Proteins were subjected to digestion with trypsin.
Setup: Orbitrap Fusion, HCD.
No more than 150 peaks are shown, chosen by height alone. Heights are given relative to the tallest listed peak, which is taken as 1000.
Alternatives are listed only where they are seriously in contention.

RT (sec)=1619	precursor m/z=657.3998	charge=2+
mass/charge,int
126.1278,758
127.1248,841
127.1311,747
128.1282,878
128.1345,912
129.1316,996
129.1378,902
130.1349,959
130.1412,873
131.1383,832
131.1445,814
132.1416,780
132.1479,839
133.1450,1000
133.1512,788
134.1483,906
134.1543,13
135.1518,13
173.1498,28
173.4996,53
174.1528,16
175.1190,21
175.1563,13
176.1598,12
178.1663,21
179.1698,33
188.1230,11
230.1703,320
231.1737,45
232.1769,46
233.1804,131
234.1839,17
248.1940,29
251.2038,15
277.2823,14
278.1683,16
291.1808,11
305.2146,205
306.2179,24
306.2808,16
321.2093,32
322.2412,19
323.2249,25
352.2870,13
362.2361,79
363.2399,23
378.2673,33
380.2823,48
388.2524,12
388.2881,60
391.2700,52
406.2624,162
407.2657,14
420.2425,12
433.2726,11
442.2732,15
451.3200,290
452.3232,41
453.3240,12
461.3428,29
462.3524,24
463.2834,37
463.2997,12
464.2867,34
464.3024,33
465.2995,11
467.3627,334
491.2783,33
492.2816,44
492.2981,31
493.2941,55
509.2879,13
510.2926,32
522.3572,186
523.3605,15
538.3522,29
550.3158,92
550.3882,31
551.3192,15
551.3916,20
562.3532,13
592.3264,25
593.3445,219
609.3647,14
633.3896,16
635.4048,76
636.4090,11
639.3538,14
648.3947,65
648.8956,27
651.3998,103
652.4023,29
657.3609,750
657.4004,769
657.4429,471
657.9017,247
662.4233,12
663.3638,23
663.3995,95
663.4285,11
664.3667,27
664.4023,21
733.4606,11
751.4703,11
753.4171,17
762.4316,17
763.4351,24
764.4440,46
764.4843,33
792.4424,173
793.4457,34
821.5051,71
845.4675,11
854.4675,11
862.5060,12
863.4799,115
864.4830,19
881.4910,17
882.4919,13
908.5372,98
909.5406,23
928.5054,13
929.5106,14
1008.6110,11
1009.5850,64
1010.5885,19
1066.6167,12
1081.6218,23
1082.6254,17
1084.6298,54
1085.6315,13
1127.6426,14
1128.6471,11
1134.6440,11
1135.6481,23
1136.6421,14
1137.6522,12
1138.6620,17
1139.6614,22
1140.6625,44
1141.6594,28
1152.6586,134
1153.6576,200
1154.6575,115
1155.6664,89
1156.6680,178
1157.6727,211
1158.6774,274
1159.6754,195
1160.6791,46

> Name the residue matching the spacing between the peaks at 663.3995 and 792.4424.
Spacing 129.0429 -> glutamate (E), residue mass 129.0426.

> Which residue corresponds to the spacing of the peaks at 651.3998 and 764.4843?
Between the peaks lies a gap of 113.0845, matching leucine or isoleucine (L/I), for which the residue mass is 113.0841.

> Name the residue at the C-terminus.
Lysine, symbol K.

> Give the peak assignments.
451.3200 y1, 522.3572 y2, 651.3998 y3, 764.4843 y4, 821.5051 y5, 908.5372 y6, 406.2624 b1, 493.2941 b2, 550.3158 b3, 663.3995 b4, 792.4424 b5, 863.4799 b6, 633.3896 y3-18, 845.4675 b6-18, 378.2673 a1, 465.2995 a2, 635.4048 a4, 764.4440 a5, 648.3947 precursor-18^2, 657.4004 precursor^2, 305.2146 whole tag, 126.1278 tag reporter, 127.1248 tag reporter, 127.1311 tag reporter, 128.1282 tag reporter, 128.1345 tag reporter, 129.1316 tag reporter, 129.1378 tag reporter, 130.1349 tag reporter, 130.1412 tag reporter, 131.1383 tag reporter, 131.1445 tag reporter, 132.1416 tag reporter, 132.1479 tag reporter, 133.1450 tag reporter, 133.1512 tag reporter, 134.1483 tag reporter, 134.1543 tag reporter, 135.1518 tag reporter, 306.2179 whole tag M+1, 407.2657 b1 M+1, 452.3232 y1 M+1, 453.3240 y1 M+2, 523.3605 y2 M+1, 551.3192 b3 M+1, 636.4090 a4 M+1, 648.8956 precursor-18^2 M+1, 652.4023 y3 M+1, 657.9017 precursor^2 M+1, 664.4023 b4 M+1, 793.4457 b5 M+1, 864.4830 b6 M+1, 909.5406 y6 M+1

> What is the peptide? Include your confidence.
[TMTpro]-TSGLEAK[TMTpro]
Confidence: secure, 99%

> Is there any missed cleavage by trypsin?
No site was missed.

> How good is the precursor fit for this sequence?
Computed m/z 657.3997, giving +0.2 ppm error.

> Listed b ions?
b1, b2, b3, b4, b5 and b6.